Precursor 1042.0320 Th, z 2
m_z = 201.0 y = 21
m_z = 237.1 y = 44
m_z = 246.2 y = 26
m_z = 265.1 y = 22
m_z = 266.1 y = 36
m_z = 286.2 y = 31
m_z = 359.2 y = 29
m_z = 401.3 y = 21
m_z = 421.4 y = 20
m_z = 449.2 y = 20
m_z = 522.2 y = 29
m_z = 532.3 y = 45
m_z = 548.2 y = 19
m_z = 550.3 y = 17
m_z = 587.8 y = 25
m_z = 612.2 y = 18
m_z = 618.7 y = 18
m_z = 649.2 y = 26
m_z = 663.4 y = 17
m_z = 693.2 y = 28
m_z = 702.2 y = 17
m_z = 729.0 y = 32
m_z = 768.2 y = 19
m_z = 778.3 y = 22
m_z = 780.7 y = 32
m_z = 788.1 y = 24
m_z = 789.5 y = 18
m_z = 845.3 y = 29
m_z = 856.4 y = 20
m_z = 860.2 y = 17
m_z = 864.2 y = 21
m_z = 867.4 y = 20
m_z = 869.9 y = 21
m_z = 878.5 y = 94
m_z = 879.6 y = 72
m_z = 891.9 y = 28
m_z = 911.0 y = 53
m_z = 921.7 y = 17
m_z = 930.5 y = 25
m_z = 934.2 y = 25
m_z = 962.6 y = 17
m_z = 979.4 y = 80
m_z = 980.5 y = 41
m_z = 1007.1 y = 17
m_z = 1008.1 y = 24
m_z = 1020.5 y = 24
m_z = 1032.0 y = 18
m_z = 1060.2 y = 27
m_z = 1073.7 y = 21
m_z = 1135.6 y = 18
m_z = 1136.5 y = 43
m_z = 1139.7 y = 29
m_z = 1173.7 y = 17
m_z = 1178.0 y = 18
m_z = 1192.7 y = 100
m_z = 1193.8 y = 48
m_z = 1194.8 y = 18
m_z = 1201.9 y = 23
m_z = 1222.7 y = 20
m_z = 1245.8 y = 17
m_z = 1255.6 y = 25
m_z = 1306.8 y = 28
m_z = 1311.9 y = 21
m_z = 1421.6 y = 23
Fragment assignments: 246.2 (y2 +AR), 359.2 (y3 +L), 522.2 (y4 +Y), 878.5 (y7 +PMQ), 979.4 (y8 +T), 1135.6 (y10 +GV), 1192.7 (y11 +G), 265.1 (b2 +TY), 550.3 (b5 +LGD), 663.4 (b6 +I), 778.3 (b7 +D), 962.6 (y8-NH3), 532.3 (b5-H2O), 930.5 (b9-H2O), 237.1 (a2), 980.5 (y8 isotope), 1193.8 (y11 isotope)
Sequence: TYLGDIDLGGVTPMQYLAR [0.99]
Modifications: none | Elemental formula: C93H147N23O29S | Calculated mass: 2082.0456 Da | Mass error: +1.9 ppm | Matched intensity: 37% | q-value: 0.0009 | Taxon: Methylorubrum extorquens | Precursor neutral mass: 2082.049 Da | Order not shown by the fragments: T1-Y2, L3-D5, G10-V11, P13-Q15, A18-R19

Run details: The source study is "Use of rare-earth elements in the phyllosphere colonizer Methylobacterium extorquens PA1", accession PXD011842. The sample comes from Methylorubrum extorquens PA1. The study examines how rare-earth elements such as La3+ regulate methanol dehydrogenases and other proteins in the phyllosphere bacterium Methylobacterium extorquens PA1. Proteomes of bacteria recovered from Arabidopsis thaliana leaves (in planta) were compared with those of bacteria grown on plates, and La3+-regulated proteins were identified in defined media. Recorded for this sample: strain: PA1; material: bacterial cells. Protease used: trypsin. MS2 spectra: HCD, acquired on Orbitrap Fusion. Low-resolution MS/MS; allow 0.5 m/z on fragment masses.